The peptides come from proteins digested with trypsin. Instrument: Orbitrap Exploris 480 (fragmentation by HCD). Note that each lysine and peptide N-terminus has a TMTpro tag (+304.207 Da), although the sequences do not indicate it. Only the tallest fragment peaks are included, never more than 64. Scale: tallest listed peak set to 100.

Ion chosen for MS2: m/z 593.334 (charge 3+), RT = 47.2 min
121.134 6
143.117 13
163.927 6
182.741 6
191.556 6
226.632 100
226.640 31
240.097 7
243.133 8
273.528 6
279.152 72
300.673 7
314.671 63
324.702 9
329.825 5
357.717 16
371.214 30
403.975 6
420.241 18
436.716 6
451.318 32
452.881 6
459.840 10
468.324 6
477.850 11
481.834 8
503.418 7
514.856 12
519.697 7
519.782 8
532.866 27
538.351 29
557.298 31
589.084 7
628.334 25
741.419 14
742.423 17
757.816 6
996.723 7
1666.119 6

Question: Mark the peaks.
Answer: 243.133: int(LE), 279.152: b2++, 314.671: b3++, 324.702: y3-H2O++, 371.214: b4++, 420.241: b1, 451.318: y1, 538.351: y2, 557.298: b2, 628.334: b3, 741.419: b4

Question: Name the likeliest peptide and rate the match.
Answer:
1. DHALLEEQSK (confidence 99%)

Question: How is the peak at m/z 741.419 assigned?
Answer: The peak at m/z 741.419 comes from b4, that is, the first 4 residues (DHAL), charge 1+.

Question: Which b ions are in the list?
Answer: b1, b2, b3 and b4.

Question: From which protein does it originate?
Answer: Alpha-actinin-4 (Actn4, P57780), residues 635 to 644.

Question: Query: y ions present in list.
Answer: y1 and y2.